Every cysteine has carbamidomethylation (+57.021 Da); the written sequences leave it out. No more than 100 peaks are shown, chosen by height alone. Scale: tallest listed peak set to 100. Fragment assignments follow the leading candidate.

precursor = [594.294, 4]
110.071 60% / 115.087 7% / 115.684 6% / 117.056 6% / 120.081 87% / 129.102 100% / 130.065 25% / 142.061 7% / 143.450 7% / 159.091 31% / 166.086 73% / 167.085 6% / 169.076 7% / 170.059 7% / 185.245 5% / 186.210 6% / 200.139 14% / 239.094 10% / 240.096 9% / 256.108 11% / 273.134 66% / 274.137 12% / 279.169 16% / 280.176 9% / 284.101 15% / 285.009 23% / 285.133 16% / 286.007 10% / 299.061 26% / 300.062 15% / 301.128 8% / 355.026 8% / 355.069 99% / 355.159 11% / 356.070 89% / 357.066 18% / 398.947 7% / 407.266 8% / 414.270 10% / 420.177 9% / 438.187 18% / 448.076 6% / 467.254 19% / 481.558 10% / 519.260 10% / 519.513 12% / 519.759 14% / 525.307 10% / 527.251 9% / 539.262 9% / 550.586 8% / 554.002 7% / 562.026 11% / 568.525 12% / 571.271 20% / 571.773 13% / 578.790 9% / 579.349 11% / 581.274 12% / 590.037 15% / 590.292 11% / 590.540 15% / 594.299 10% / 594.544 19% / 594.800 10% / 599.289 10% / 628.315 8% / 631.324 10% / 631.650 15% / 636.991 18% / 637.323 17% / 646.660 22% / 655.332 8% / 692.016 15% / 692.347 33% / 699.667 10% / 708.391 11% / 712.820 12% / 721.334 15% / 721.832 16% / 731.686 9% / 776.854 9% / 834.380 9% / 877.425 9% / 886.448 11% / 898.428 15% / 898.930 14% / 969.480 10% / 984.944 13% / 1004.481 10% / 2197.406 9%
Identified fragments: 166.086 [y1 +F] | 279.169 [y2 +L] | 407.266 [y3 +K] | 579.349 [y5 +TA] | 708.391 [y6 +E] | 467.254 [y8(2+) +PQ] | 692.016 [y17(3+)] | 519.260 [y17(4+)] | 301.128 [b2 +NW] | 438.187 [b3 +H] | 721.334 [b11(2+)] | 886.448 [y15-18(2+)] | 284.101 [b2-17] | 420.177 [b3-18] | 712.820 [b11-17(2+)] | 273.134 [a2] | 590.037 [p-17(4+)] | 355.159 [internal-PQE] | 414.270 [internal-TAKL] | 110.071 [Imm-H] | 120.081 [Imm-F] | 159.091 [Imm-W] | 274.137 [a2 iso1] | 519.513 [y17(4+) iso1] | 519.759 [y17(4+) iso2] | 590.292 [p-17(4+) iso1] | 590.540 [p-17(4+) iso2] | 692.347 [y17(3+) iso1] | 721.832 [b11(2+) iso1]
Ranked matches:
  NWHFEVNDRKDPQETAKLF: fairly high
Species: Homo sapiens

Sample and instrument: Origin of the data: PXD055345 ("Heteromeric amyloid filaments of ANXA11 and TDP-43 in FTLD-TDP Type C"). The material is from Homo sapiens. Sample conditions: material: prefrontal cortex, sarkosyl-insoluble filament extract; clinical group: FTLD-TDP type C; extract: sarkosyl-insoluble, chymotrypsin digest; fraction: 5. The digesting enzyme was chymotrypsin. Recorded with HCD fragmentation (instrument: Q Exactive Plus).